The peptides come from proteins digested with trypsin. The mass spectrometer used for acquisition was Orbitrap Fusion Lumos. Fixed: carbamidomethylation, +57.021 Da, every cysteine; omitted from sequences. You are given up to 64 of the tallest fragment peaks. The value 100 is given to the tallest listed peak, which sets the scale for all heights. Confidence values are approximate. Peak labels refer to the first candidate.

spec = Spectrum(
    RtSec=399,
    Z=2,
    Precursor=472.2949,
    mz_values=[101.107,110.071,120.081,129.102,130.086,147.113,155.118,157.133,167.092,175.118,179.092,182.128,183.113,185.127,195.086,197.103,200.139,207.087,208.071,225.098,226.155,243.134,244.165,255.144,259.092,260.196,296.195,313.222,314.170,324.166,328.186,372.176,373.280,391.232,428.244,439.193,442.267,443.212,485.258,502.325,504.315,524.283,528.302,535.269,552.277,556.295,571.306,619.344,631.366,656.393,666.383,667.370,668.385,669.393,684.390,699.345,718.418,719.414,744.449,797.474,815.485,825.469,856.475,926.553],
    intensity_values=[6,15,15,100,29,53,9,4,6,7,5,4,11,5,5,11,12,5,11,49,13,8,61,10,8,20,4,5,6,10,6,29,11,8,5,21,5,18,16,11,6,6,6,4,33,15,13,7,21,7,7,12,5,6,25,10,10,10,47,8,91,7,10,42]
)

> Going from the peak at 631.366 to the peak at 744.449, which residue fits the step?
With a residue mass of 113.084, leucine or isoleucine (L/I) matches the gap of 113.083.

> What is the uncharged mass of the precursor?
Result 942.575 Da; calc: (m/z − 1.00728) × 2.

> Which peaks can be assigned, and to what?
y1 147.113
y2 260.196
y3 373.280
y4 502.325
y5 631.366
y6 744.449
y7 815.485
b2 200.139
b3 313.222
b4 442.267
b5 571.306
b6 684.390
b7 797.474
y1-H2O 129.102
y1-NH3 130.086
b2-H2O 182.128
b2-NH3 183.113
b3-NH3 296.195
b6-H2O 666.383
b6-NH3 667.370
a1 101.107
a6 656.393
int(AIE) 314.170
int(IEE) 372.176
int(AIEE) 443.212
int(IEEL) 485.258

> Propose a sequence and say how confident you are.
  KAIEELLK | 99%

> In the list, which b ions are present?
b2, b3, b4, b5, b6 and b7.

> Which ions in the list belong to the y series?
y1, y2, y3, y4, y5, y6 and y7.

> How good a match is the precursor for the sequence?
We calculate m/z 472.2948, so the error is +0.3 ppm.